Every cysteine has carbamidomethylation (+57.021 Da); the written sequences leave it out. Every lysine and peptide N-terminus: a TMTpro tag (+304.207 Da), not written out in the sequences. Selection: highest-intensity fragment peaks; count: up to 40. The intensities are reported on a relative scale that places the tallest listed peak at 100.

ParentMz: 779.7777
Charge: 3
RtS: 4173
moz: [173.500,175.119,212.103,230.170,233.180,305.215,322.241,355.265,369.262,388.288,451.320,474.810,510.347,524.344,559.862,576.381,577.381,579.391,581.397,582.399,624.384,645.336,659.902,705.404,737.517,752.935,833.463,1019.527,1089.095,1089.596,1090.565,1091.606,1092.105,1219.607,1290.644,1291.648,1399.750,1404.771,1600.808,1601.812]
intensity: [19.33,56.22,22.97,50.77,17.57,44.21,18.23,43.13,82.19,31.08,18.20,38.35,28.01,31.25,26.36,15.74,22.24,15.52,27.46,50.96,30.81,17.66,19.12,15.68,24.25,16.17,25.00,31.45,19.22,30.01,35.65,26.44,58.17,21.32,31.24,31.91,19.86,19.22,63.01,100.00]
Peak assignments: y1 175.12; int PN 212.10; intact tag 305.22; b1++ 369.26; b3++ 474.81; b4++ 524.34; b5++ 559.86; b6++ 624.38; b7++ 659.90; y6 705.40; b1 737.52; b9++ 752.94; y7 833.46; y9 1019.53; y10 1090.57; y11 1219.61; y12 1290.64; y12 isotope 1291.65; y15 1600.81; y15 isotope 1601.81
Likeliest peptide: KPNVAEAGEQFAQLAR (confidence 99%)
PTMs: only the fixed ones; Elemental formula: C91[13C]14H171N25[15N]4O30; Monoisotopic mass: 2336.3098 Da; Error: +0.6 ppm; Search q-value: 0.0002; From protein: 40-kDa huntingtin-associated protein (F8a1, M0RDU0); Taxon: Rattus norvegicus; Measured neutral mass: 2336.311 Da

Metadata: Sample source (organism): Rattus norvegicus. Experimental condition: material: whole brain. Proteins were cut into peptides with trypsin. MS/MS on Orbitrap Fusion, fragmentation by HCD.